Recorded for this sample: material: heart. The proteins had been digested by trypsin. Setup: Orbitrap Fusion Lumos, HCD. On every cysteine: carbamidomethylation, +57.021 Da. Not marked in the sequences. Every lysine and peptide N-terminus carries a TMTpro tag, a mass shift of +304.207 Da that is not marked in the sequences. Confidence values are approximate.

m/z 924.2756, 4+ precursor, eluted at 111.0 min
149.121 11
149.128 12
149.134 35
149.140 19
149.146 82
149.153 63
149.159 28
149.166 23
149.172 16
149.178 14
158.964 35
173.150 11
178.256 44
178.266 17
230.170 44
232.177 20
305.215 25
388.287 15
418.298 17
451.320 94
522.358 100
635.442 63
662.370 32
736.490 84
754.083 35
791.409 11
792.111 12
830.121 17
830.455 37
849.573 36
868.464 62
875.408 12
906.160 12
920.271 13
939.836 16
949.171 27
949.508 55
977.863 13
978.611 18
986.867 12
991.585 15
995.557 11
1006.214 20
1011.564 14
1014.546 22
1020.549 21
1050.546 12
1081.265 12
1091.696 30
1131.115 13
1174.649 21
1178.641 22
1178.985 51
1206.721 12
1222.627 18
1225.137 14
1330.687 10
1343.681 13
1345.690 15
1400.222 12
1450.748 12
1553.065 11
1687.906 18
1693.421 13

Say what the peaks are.
305.22 [whole tag] | 418.30 [b(1)] | 451.32 [y(1)] | 522.36 [y(2)] | 635.44 [y(3)] | 662.37 [b(3)] | 736.49 [y(4)] | 754.08 [b(11)+++] | 791.41 [b(4)] | 830.12 [b(13)+++] | 830.46 [b(13)+++ M+1] | 849.57 [y(5)] | 868.46 [b(14)+++] | 906.16 [b(15)+++] | 949.17 [b(16)+++] | 949.51 [b(16)+++ M+1] | 978.61 [y(6)] | 986.87 [b(17)+++] | 991.59 [y(12)++] | 1011.56 [y(18)+++] | 1020.55 [b(18)+++] | 1091.70 [y(7)] | 1178.64 [b(12)-NH3++] | 1206.72 [y(8)]

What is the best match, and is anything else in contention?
{"LEDECSELKKDIDDLELTLAK": "secure, 99%"}

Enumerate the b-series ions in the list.
b1, b3, b4, b11, b13, b14, b15, b16, b17 and b18.